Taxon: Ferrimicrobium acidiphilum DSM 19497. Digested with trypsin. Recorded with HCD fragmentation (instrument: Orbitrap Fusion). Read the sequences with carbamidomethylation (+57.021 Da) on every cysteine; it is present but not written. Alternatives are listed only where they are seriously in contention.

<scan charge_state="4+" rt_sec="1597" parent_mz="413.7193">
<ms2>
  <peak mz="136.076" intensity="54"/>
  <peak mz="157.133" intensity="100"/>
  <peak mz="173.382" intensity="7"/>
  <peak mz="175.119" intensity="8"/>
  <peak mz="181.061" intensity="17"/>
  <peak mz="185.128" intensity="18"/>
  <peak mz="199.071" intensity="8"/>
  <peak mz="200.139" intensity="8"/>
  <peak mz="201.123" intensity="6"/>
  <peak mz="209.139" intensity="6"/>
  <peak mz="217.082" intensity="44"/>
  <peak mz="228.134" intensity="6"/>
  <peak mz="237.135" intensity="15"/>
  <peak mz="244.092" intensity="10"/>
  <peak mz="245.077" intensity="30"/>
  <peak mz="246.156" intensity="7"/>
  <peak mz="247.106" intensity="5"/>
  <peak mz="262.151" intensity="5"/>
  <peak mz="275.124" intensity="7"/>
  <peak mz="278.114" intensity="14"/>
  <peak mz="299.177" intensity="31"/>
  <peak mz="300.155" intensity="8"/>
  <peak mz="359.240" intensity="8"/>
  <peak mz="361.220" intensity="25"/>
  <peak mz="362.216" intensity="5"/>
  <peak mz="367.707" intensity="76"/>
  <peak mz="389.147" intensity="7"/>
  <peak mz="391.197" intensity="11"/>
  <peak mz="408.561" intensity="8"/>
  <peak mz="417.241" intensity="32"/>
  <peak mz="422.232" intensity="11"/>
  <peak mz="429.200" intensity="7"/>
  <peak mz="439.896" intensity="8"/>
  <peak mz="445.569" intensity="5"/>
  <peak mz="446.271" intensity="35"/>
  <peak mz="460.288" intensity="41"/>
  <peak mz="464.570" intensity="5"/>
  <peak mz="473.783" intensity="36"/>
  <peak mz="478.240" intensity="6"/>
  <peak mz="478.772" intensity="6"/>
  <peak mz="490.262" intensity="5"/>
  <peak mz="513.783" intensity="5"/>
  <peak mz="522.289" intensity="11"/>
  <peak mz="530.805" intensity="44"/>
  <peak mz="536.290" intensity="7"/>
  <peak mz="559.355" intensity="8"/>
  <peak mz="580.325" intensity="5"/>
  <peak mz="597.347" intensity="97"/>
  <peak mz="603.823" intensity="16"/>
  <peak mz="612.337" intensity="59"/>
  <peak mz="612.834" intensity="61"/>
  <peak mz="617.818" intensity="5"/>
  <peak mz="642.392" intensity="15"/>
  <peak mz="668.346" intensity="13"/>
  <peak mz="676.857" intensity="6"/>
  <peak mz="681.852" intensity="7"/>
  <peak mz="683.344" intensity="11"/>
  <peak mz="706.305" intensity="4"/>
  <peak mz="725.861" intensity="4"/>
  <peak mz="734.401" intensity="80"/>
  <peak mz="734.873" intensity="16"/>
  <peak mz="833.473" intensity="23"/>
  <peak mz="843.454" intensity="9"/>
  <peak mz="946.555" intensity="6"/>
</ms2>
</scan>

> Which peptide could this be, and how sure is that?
{"AIDQ(+0.98)YNLVHHVVSR": 0.98}

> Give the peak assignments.
175.119: y1
262.151: y2
361.220: y3
460.288: y4
597.347: y5
299.177: y5++
734.401: y6
367.707: y6++
833.473: y7
417.241: y7++
946.555: y8
473.783: y8++
530.805: y9++
612.337: y10++
408.561: y10+++
676.857: y11++
185.128: b2
300.155: b3
429.200: b4
706.305: b6
580.325: y5-NH3
522.289: y9-NH3++
603.823: y10-NH3++
668.346: y11-NH3++
725.861: y12-NH3++
157.133: a2
200.139: int. NL-CO
209.139: int. VH-CO
217.082: int. DQ(+0.98)-CO
228.134: int. NL
237.135: int. VH
245.077: int. DQ(+0.98)
275.124: int. HH
278.114: int. YN
391.197: int. YNL
136.076: imm(Y)
612.834: y10++ iso1

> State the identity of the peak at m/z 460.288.
m/z 460.288 is y4: the last 4 residues (VVSR), charge 1+.

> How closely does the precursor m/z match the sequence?
Computed m/z 413.7192, giving +0.2 ppm error.

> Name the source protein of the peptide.
Propanediol diffusion facilitator (pduF, A0A0D8FQ22), residues 113 to 126.

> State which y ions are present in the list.
y1, y2, y3, y4, y5, y6, y7, y8, y9, y10 and y11.